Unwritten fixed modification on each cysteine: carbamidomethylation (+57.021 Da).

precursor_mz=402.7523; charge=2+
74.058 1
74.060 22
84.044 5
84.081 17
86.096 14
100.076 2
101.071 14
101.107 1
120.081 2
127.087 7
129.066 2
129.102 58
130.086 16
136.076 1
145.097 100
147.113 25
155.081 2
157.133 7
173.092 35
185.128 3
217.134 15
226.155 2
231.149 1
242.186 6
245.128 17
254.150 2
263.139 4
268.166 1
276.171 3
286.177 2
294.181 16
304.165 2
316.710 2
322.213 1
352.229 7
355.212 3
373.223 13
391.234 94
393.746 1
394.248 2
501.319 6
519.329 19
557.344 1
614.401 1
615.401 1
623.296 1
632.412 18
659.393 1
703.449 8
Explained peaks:
ion	m/z
y1	147.113
y2	294.181
y3	391.234
y4	519.329
y5	632.412
y5 2+	316.710
y6	703.449
y6 2+	352.229
b2	173.092
b3	286.177
y1-H2O	129.102
y1-NH3	130.086
y2-H2O	276.171
y3-H2O	373.223
y4-H2O	501.319
b2-H2O	155.081
b3-H2O	268.166
a1	74.060
a2	145.097
precursor-H2O 2+	393.746
AL-CO internal	157.133
AL internal	185.128
PF-CO internal	217.134
KP internal	226.155
LK internal	242.186
PF internal	245.128
imm K-NH3	84.081
imm L/I	86.096
imm K	101.107
imm F	120.081
Best match: TALKPFK 0.99
Molecular formula: C39H65N9O9 | Explained intensity: 91% | Cleavages seen: 6 of 6 | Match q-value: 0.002 | Specificity: one end was not made by the enzyme | Stretches of unproven order: none

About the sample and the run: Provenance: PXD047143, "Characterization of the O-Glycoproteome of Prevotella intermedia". Material from Prevotella intermedia ATCC 25611 = DSM 20706 was analysed. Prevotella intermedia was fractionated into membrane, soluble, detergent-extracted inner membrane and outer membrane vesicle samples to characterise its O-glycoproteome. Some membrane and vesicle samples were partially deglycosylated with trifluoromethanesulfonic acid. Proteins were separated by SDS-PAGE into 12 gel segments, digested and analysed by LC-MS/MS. Sample conditions: strain: ATCC 25611. Proteins were proteolysed with trypsin. Instrument used: Orbitrap Fusion Lumos.